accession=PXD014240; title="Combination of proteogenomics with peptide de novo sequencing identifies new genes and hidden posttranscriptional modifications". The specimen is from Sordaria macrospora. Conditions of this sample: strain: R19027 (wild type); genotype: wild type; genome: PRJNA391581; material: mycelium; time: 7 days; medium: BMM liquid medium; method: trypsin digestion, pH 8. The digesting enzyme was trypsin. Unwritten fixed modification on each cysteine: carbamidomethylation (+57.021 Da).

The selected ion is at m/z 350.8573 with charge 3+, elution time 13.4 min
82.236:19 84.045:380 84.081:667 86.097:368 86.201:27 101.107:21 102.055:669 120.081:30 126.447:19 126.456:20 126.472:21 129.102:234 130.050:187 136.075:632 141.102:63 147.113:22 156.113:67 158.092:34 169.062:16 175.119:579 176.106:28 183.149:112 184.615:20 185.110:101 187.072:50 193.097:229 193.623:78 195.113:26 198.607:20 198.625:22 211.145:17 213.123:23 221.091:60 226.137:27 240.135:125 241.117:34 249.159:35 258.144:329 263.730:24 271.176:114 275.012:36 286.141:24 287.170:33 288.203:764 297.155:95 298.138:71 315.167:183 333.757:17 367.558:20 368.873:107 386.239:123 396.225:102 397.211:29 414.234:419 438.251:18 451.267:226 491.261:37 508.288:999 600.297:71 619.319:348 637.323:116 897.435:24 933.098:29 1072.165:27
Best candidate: KEGVEGYIR - high
PTMs: none
Formula: C46H75N13O15
Theoretical neutral mass: 1049.5506 Da
Error: -0.5 ppm
Intensity explained: 83%
Neutral mass: 1049.550 Da
Annotation:
ion	m/z
y1	175.119
y2	288.203
y3	451.267
y3^2	226.137
y4	508.288
y7^2	397.211
b2	258.144
b3	315.167
b4	414.234
b6	600.297
y1-NH3	158.092
y2-NH3	271.176
y4-NH3	491.261
y5-H2O	619.319
b2-H2O	240.135
b2-NH3	241.117
b3-H2O	297.155
b3-NH3	298.138
b4-H2O	396.225
a1	101.107
a3	287.170
a4	386.239
int. EG-H2O	169.062
int. EG	187.072
int. GY-CO	193.097
int. GY	221.091
int. EGV	286.141
immonium E-H2O	84.045
immonium K-NH3	84.081
immonium L/I	86.097
immonium E	102.055
immonium Y	136.075